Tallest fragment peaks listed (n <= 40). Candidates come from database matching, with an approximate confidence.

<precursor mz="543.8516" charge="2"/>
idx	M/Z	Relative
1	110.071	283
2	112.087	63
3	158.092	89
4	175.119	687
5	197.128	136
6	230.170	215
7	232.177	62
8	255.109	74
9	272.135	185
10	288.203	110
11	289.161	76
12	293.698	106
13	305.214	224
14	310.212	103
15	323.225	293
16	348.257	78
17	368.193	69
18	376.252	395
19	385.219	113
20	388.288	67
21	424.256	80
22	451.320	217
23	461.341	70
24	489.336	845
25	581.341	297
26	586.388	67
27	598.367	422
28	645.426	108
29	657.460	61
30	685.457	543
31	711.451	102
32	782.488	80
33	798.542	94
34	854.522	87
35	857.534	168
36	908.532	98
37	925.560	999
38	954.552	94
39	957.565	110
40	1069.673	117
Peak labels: 489.34: b2+, 175.12: y1+, 685.46: b4+, 598.37: y5+, 376.25: b1+, 581.34: y5-NH3+, 305.21: cleaved tag, 272.14: y2-NH3+, 197.13: int PV, 385.22: y3-NH3+, 310.21: int IPV, 711.45: y6+, 798.54: b5+, 158.09: y1-NH3+, 424.26: int PVIN, 348.26: a1+, 289.16: y2+, 461.34: a2+, 586.39: b3+, 112.09: imm(R-NH3), 657.46: a4+
Proposed peptide: (+304.21)-AIPVINR (confidence 0.99)
PTMs: a TMTpro tag on the N-terminus
Calculated monoisotopic mass: 1085.6882 Da
Mass error: +0.4 ppm
Matched intensity: 58%
Backbone bonds with an ion: 6 of 6
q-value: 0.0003
From protein: Aminopeptidase (Lvrn, E9QJR0)
Organism: Mus musculus
Measured neutral mass: 1085.689 Da
Order taken from the database: none

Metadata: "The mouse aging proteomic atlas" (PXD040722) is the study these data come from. Organism of origin: Mus musculus. Experimental condition: strain: C57BL/6J; genotype: wild type; mixed in run: ages 6, 15, 24 and 30 months. The digestion used trypsin. The instrument used was Orbitrap Fusion Lumos.